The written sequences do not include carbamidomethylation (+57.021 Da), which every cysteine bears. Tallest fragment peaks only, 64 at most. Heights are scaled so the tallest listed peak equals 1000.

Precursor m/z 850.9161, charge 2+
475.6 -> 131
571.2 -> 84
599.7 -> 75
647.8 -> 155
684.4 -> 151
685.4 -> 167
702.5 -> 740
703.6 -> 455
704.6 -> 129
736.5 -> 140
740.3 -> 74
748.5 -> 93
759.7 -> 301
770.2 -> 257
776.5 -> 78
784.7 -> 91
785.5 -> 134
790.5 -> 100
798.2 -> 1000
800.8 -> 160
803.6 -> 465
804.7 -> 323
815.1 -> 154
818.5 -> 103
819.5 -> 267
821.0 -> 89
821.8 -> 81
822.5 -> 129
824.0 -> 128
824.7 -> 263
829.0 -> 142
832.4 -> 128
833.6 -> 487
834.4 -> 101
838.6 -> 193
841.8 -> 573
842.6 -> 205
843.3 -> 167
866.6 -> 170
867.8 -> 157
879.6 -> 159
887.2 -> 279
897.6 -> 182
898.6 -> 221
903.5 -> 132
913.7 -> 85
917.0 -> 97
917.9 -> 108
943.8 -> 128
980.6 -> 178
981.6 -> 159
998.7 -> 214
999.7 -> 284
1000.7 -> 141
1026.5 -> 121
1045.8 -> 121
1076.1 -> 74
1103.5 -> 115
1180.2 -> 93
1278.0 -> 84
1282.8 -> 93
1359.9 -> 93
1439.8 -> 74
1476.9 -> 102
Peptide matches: no reliable match

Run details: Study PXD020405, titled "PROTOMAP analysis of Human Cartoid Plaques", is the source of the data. The material is from Homo sapiens. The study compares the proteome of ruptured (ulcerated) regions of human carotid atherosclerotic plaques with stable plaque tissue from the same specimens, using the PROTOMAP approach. 100 µg protein extract separated on 10% SDS-PAGE; each lane cut into 22 bands, in-gel trypsin digestion; label-free LC-MS/MS on LTQ or LTQ Orbitrap Velos. Sample conditions: material: carotid atherosclerotic plaque tissue; clinical group: carotid atherosclerosis; method: SDS-PAGE in-gel tryptic digest, label-free LC-MS/MS; fraction: gel band 8. The peptides come from proteins digested with trypsin. Fragmentation was carried out by CID. The fragment scans are low resolution (about ±0.5 m/z).